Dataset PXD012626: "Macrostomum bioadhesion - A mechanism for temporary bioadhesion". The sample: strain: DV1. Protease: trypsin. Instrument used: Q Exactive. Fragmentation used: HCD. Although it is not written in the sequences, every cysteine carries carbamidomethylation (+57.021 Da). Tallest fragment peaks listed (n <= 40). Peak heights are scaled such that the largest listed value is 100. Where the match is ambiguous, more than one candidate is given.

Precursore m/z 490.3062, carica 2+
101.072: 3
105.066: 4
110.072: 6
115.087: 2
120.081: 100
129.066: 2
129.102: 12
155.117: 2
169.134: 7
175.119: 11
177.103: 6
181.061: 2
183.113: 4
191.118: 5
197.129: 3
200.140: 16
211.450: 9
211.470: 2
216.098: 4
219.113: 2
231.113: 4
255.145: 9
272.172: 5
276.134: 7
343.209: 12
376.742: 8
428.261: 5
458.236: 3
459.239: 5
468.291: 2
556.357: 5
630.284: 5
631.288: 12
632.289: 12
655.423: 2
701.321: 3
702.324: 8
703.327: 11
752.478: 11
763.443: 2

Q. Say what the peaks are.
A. 175.119 is y1 +R, 428.261 is y4 +GPV, 556.357 is y5 +K, 655.423 is y6 +V, 752.478 is y7 +P, 376.742 is y7++, 200.140 is a2

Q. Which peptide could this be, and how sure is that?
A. NLPVKGPVR - high, 95%

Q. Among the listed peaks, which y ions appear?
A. y1, y4, y5, y6 and y7.

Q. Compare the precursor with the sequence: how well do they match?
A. Since the calculated m/z is 490.3060, the error works out to +0.4 ppm.

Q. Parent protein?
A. Small ribosomal subunit protein uS10 (A0A1I8GGL3), residues 179 to 187; it is shared, with other genes numbering 5.

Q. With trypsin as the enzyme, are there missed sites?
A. 1, C-terminal to K5.